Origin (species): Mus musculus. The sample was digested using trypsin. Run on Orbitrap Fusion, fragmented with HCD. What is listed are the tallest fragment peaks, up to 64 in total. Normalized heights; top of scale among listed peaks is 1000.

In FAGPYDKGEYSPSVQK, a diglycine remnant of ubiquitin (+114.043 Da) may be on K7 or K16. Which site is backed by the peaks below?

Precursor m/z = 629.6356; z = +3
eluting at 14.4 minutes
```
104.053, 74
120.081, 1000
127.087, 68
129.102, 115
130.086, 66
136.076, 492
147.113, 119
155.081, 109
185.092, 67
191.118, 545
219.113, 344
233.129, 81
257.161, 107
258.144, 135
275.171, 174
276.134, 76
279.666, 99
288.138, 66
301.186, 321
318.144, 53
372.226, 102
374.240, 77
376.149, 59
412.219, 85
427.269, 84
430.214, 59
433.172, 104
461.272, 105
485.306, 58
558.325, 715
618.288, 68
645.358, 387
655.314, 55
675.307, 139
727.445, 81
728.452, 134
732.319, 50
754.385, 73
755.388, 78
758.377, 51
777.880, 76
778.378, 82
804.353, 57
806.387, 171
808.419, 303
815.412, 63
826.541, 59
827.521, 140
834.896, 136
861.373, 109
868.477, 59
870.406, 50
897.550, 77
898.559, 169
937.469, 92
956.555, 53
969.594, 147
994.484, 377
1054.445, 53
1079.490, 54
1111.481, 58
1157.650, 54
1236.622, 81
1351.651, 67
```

The site that agrees with y5 at 558.325, y6 at 645.358 and y9 at 994.484 is K7 and not K16. The modification sits at K7, so the peptide is FAGPYDK[GG]GEYSPSVQK.

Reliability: 0.99
Identified fragments: {"147.113": "y1", "275.171": "y2", "374.240": "y3", "461.272": "y4", "558.325": "y5", "279.666": "y5^2", "645.358": "y6", "808.419": "y7", "937.469": "y8", "994.484": "y9", "1236.622": "y10", "1351.651": "y11", "806.387": "y13^2", "834.896": "y14^2", "219.113": "b2", "276.134": "b3", "129.102": "y1-H2O", "130.086": "y1-NH3", "257.161": "y2-H2O", "258.144": "y2-NH3", "191.118": "a2", "127.087": "internal GP-CO", "155.081": "internal GP", "185.092": "internal SP", "318.144": "internal GPY", "376.149": "internal PYD", "412.219": "internal PSVQ", "433.172": "internal GPYD", "618.288": "internal PYDK[GG]", "675.307": "internal PYDK[GG]G", "804.353": "internal PYDK[GG]GE", "120.081": "imm(F)", "136.076": "imm(Y)"}